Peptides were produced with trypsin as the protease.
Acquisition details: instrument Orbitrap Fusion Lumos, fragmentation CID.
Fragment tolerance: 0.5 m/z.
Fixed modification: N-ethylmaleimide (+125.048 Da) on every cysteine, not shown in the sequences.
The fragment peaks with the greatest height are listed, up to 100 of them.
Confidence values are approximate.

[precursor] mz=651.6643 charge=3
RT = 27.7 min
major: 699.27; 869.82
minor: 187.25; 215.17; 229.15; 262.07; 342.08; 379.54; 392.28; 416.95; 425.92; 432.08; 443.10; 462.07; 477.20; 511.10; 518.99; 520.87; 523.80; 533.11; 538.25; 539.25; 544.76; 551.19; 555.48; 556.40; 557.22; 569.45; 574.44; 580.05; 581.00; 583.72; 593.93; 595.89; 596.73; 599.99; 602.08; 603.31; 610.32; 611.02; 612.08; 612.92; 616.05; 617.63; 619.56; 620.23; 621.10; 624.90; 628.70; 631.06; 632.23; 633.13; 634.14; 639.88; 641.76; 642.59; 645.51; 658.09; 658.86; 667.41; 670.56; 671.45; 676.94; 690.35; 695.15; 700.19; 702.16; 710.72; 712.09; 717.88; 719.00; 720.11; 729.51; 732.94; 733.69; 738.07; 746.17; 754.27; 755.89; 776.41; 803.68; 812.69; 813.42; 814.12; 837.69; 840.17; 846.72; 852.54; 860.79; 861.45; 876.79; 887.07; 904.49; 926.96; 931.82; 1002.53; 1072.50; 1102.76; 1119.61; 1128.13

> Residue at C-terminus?
Arginine (R).

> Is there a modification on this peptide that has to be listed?
The answer is no.

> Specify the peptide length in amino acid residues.
18 residues long.

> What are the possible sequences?
TINNLGVQHENLSAAESR [confident]

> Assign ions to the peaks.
[(215.17, "b(2)"), (262.07, "y(2)"), (462.07, "y(4)"), (533.11, "y(5)"), (538.25, "b(5)-H2O"), (539.25, "b(5)-NH3"), (556.40, "b(5)"), (620.23, "y(6)"), (621.10, "y(11)²⁺"), (667.41, "b(12)²⁺"), (699.27, "y(13)²⁺"), (710.72, "b(13)²⁺"), (755.89, "y(14)²⁺"), (812.69, "y(15)²⁺"), (869.82, "y(16)²⁺")]